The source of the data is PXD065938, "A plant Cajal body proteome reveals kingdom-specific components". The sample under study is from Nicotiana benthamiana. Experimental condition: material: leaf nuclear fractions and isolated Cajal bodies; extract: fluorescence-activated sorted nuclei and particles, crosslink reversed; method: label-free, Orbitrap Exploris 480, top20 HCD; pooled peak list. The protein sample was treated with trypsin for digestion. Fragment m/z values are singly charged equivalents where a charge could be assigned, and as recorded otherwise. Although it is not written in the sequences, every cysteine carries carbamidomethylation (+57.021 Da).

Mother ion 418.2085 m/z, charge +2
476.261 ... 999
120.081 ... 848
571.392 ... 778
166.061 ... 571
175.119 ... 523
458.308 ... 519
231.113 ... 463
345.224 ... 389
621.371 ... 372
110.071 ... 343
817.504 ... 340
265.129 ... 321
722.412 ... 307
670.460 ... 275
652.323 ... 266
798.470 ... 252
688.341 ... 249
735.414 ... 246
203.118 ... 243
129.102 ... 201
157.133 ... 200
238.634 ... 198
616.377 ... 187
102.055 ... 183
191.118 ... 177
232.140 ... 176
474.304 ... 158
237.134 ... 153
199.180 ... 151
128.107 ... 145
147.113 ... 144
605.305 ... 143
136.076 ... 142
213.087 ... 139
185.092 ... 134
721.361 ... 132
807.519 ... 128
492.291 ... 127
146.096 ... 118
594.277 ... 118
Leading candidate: (+26.02)-FGEPGFR, very low
Neutral mass: 834.402 Da
Fragment matches: imm E at 102.06 | imm F at 120.08 | a1 at 146.10 | y1 at 175.12 | a2 at 203.12 | b2 at 231.11 | y4 2+ at 238.63 | y4 at 476.26 | y5 at 605.31